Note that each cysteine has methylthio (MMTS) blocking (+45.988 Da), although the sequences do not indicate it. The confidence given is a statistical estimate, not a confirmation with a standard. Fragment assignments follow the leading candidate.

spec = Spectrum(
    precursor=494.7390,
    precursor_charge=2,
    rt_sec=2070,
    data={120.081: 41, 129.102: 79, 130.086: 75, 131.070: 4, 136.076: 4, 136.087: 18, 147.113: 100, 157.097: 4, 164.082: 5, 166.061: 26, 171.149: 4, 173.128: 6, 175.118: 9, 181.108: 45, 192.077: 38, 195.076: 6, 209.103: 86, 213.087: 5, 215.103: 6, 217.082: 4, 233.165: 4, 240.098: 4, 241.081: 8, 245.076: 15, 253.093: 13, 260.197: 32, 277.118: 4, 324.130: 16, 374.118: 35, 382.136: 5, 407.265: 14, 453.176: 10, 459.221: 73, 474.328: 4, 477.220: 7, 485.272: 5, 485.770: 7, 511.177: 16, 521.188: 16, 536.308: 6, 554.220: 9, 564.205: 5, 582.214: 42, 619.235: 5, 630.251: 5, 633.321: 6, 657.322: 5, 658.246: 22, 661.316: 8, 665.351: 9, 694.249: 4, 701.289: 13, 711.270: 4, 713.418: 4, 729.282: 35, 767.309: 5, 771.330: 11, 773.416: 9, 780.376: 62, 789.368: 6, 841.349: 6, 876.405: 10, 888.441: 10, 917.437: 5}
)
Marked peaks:
- y1+ +K, 147.113
- y2+ +L, 260.197
- y3+ +F, 407.265
- y4+ +E, 536.308
- y5+ +E, 665.351
- y6+ +D, 780.376
- y7+ +H, 917.437
- y7++, 459.221
- b2+ +AH, 209.103
- b3+ +D, 324.130
- b4+ +E, 453.176
- b5+ +E, 582.214
- b6+ +F, 729.282
- y1-H2O+, 129.102
- y1-NH3+, 130.086
- b5-H2O+, 564.205
- b6-H2O+, 711.270
- a2+, 181.108
- a5+, 554.220
- a6+, 701.289
- int DE-CO, 217.082
- int DE, 245.076
- int HD, 253.093
- int EF, 277.118
- int DEE, 374.118
- int HDE, 382.136
- int HDEE, 511.177
- int DEEF, 521.188
- F immonium, 120.081
Proposed sequence: AHDEEFLK - very strong
Modifications: none
Calculated monoisotopic mass: 987.4662 Da
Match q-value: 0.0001
Precursor neutral mass: 987.463 Da
Order not shown by the fragments: none

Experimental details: The sample comes from Marchantia polymorpha. The proteins had been digested by trypsin. Acquisition: HCD on Orbitrap Exploris 480.